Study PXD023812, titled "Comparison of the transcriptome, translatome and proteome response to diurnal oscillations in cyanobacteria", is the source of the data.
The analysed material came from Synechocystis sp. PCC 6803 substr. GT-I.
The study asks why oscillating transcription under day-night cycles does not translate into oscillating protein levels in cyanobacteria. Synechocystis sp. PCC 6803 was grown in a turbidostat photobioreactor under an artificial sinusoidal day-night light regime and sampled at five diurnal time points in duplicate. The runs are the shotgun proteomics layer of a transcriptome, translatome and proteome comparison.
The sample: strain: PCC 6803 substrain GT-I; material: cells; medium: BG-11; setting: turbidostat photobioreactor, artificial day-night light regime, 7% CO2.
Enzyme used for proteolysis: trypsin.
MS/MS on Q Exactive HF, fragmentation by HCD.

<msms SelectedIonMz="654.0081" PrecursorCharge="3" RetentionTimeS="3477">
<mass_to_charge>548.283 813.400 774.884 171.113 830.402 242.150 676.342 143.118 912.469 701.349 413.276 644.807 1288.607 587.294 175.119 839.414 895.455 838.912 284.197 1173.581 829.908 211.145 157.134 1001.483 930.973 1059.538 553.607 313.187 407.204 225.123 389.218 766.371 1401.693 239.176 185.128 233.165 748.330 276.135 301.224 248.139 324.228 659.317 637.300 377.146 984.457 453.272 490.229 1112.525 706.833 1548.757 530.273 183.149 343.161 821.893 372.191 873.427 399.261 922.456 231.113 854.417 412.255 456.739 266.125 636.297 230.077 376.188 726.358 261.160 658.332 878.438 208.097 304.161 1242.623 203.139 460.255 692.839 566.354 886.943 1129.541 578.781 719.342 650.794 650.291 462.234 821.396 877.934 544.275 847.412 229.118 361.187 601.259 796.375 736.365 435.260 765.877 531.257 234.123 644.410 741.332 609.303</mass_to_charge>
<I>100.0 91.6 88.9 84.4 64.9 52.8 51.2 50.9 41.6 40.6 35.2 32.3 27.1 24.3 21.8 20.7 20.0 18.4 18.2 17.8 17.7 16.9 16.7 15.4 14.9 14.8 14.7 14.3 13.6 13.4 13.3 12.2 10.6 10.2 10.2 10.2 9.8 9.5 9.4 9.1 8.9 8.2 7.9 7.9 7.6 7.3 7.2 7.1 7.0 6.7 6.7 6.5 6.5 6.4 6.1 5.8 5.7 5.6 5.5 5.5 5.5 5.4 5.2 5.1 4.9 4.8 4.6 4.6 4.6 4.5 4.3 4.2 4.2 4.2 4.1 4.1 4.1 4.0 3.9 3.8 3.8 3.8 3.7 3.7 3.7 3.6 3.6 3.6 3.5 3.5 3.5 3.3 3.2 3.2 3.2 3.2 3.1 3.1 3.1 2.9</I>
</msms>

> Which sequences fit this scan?
VALQFLDNFVHQPFER
Certainty: near certain, 99%

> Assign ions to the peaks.
143.118 → a2
157.134 → int(AL-CO)
171.113 → b2
175.119 → y1
185.128 → int(AL)
229.118 → int(LD)
230.077 → int(DN)
233.165 → int(FL-CO)
242.150 → int(LQ)
248.139 → int(QF-CO)
261.160 → int(FL)
266.125 → int(HQ)
276.135 → int(QF)
284.197 → b3
304.161 → y2
313.187 → int(ALQ)
343.161 → int(LDN)
361.187 → int(NFV)
376.188 → int(FLD)
377.146 → int(DNF)
389.218 → int(LQF)
407.204 → y6^2+
412.255 → b4
456.739 → y7^2+
460.255 → int(ALQF)
490.229 → int(FLDN)
530.273 → y8^2+
531.257 → y4-NH3
548.283 → y4
578.781 → y9-NH3^2+
587.294 → y9^2+
636.297 → y10-NH3^2+
644.807 → y10^2+
658.332 → y5-H2O
659.317 → y5-NH3
676.342 → y5
692.839 → y11-NH3^2+
701.349 → y11^2+
765.877 → y12-H2O^2+
766.371 → y12-NH3^2+
774.884 → y12^2+
796.375 → y6-NH3
813.400 → y6
829.908 → y13-H2O^2+
830.402 → y13-NH3^2+
838.912 → y13^2+
839.414 → y13^2+ iso1
886.943 → y14-NH3^2+
895.455 → y14^2+
912.469 → y7
922.456 → y15-NH3^2+
930.973 → y15^2+
1059.538 → y8
1173.581 → y9
1288.607 → y10
1401.693 → y11
1548.757 → y12

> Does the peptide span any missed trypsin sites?
None present.

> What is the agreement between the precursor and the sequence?
Compared with the calculated m/z (654.0074), the error amounts to +1.1 ppm.

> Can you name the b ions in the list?
b2, b3 and b4.

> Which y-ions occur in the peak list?
y1, y2, y4, y5, y6, y7, y8, y9, y10, y11, y12, y13, y14 and y15.